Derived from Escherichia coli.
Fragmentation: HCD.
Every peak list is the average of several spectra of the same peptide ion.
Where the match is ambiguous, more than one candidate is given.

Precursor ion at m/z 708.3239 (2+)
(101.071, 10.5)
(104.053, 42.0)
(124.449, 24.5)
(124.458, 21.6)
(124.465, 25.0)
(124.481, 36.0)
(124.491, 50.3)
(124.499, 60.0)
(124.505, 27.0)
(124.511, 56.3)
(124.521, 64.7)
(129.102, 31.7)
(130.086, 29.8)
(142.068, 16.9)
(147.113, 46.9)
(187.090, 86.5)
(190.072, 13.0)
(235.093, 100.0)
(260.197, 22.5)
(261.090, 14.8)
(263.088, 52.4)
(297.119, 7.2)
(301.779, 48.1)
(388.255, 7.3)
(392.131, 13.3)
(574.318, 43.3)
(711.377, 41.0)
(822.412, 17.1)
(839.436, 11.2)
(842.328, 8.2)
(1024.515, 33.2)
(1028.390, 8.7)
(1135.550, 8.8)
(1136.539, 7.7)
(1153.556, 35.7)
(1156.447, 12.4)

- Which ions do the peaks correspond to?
  147.113 (y1), 260.197 (y2), 388.255 (y3), 574.318 (y5), 711.377 (y6), 839.436 (y7), 1024.515 (y9), 1153.556 (y10), 263.088 (b2), 392.131 (b3), 842.328 (b7), 1028.390 (b9), 1156.447 (b10), 129.102 (y1-H2O), 130.086 (y1-NH3), 822.412 (y7-NH3), 1135.550 (y10-H2O), 1136.539 (y10-NH3), 235.093 (a2), 261.090 (ME internal), 101.071 (imm(Q)), 104.053 (imm(M))

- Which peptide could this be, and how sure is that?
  {"MMEGQQHGEQLK": 0.99}